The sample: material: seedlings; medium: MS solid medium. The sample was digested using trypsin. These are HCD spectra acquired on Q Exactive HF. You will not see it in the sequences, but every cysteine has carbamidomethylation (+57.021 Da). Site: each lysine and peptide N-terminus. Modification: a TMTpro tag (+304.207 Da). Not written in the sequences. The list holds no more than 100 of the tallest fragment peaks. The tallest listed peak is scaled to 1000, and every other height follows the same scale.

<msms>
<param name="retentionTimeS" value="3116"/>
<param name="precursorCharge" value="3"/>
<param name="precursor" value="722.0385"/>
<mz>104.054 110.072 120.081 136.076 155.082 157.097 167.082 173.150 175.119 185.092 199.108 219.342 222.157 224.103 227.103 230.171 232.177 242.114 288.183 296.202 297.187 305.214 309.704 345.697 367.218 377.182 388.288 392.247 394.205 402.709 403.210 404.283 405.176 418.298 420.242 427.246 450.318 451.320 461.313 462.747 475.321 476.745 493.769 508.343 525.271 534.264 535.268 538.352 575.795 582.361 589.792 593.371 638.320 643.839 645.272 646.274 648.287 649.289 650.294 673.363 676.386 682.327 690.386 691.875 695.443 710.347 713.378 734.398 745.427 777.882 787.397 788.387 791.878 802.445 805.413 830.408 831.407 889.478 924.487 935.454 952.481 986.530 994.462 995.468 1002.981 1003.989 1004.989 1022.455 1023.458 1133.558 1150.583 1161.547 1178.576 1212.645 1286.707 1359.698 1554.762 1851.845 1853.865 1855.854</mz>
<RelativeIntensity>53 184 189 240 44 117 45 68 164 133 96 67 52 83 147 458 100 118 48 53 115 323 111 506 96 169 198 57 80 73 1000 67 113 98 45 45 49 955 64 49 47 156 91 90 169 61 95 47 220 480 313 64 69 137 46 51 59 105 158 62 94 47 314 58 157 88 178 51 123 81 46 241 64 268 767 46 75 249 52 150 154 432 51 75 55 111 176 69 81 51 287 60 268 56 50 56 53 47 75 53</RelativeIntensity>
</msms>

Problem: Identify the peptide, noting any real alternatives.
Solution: RNDDFPEPSGYMK - 0.99

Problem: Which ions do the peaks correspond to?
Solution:
immonium M	104.054
immonium F	120.081
immonium Y	136.076
int(PS-CO)	157.097
int(PS-H2O)	167.082
int(PS)	185.092
int(PE-CO)	199.108
int(PSG-H2O)	224.103
int(PE)	227.103
int(PSG)	242.114
b(2)++	288.183
tag ion	305.214
b(3)++	345.697
b(4)-H2O++	394.205
b(4)++	403.210
int(PSGY)	405.176
y(1)	451.320
b(1)	461.313
b(5)++	476.745
y(6)++	493.769
b(6)++	525.271
y(2)	582.361
b(7)++	589.792
b(8)++	638.320
b(3)-NH3	673.363
b(3)	690.386
b(10)++	710.347
y(3)	745.427
b(4)-H2O	787.397
b(4)-NH3	788.387
b(11)++	791.878
y(4)	802.445
b(4)	805.413
y(5)	889.478
a(5)	924.487
b(5)-NH3	935.454
b(5)	952.481
y(6)	986.530
a(7)	1150.583
b(7)-NH3	1161.547
b(7)	1178.576
y(9)	1359.698

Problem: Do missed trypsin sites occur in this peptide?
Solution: Missed sites: 1, after R1.

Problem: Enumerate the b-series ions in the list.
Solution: b1, b2, b3, b4, b5, b6, b7, b8, b10 and b11.

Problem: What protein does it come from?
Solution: AT4G23670 protein (At4g23670, Q9SUR0), residues 123 to 135; the same sequence is also encoded elsewhere (other genes: 1).

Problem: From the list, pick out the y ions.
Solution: y1, y2, y3, y4, y5, y6 and y9.